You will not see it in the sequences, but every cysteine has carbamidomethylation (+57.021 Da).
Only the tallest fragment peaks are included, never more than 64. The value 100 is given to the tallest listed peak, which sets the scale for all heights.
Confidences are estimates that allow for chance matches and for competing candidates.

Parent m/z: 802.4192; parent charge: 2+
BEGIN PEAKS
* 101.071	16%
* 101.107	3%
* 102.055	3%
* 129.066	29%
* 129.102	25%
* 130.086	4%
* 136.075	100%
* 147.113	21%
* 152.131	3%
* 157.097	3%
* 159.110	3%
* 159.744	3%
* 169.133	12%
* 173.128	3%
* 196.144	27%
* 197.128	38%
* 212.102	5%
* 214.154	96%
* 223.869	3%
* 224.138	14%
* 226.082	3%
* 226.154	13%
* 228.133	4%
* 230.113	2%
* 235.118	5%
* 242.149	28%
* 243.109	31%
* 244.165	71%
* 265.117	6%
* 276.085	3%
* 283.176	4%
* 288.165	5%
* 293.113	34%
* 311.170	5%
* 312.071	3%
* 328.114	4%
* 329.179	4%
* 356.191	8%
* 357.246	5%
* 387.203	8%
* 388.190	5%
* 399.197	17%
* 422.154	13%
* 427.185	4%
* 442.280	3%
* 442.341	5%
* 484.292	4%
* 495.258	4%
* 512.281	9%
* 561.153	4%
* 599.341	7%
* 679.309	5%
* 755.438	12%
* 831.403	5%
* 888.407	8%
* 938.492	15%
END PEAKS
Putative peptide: QIYEESVGVNQIPK
Chance of being right: 90%
Modified residues: none; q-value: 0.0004; From protein: Uncharacterized protein (HMPREF9195_01318, A0AA87NPZ7); Precursor neutral mass: 1602.824 Da; Residues whose order the peaks leave open: Q1-I2, Y3-V7, G8-Q11
Assignments:
136.08 Y immonium
214.15 a2
244.17 y2
293.11 int. YE
243.11 int. NQ
242.15 b2
129.10 y1-H2O
147.11 y1
399.20 int. GVNQ
101.07 a1
224.14 b2-H2O
422.15 int. YEE
226.15 y2-H2O
755.44 y7
356.19 int. NQI
387.20 b3-H2O
888.41 b8-H2O
265.12 int. YE-CO
357.25 y3
130.09 y1-NH3
101.11 K immonium
102.06 E immonium
157.10 int. VG

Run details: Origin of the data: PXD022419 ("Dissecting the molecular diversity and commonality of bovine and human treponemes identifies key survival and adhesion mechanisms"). Recorded for this sample: material: cell pellet. The digestion used trypsin. Note that the instrument was Q Exactive.